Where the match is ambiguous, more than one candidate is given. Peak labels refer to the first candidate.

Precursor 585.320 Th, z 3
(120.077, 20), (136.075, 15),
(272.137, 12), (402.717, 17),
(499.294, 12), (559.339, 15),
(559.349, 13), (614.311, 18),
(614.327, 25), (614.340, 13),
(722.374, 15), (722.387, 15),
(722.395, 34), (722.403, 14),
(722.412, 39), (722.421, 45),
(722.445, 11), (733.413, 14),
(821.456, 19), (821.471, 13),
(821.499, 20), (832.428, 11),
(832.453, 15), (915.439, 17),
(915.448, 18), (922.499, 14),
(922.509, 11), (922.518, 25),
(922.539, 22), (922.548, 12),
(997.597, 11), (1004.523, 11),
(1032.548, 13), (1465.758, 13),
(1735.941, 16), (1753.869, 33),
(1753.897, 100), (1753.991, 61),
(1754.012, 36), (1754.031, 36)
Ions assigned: 559.349: y5, 722.412: y6, 821.471: y7, 922.518: y8, 272.137: b2, 499.294: b4, 614.327: b5, 832.428: b7, 1032.548: b9, 733.413: y13-NH3 2+, 136.075: immonium Y
What it could be: {"DRVKDFATVYVEAIK": "99%"}
Molecular formula: C80H128N20O24
Bond coverage: 7 of 14
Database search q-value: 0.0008
From protein: Apolipoprotein A-I (APOA1, P15497)
Protein positions: 32-46
Precursor neutral mass: 1752.938 Da
Order not fixed by the main ion series: D1-R2, V3-K4, F6-A7, V11-K15

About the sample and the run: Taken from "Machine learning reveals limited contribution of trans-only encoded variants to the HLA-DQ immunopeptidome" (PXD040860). The sample comes from Homo sapiens. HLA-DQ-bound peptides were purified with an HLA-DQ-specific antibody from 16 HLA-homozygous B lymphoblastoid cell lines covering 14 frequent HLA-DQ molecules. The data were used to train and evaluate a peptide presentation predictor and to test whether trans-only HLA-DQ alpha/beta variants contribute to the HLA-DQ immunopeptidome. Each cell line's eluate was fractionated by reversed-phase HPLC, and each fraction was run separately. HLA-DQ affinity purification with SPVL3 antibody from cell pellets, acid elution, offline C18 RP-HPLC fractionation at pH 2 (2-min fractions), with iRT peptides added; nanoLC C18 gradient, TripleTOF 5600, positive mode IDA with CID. Recorded for this sample: run type: fraction series; strain: IHW09052; material: HLA-homozygous B lymphoblastoid cells; medium: RPMI with 15% fetal bovine serum and sodium pyruvate; extract: HLA-DQ-bound peptides (SPVL3 antibody affinity eluate); fraction: RP-HPLC fraction 22. Prep note: protease digestion skipped. Instrument: TripleTOF 5600.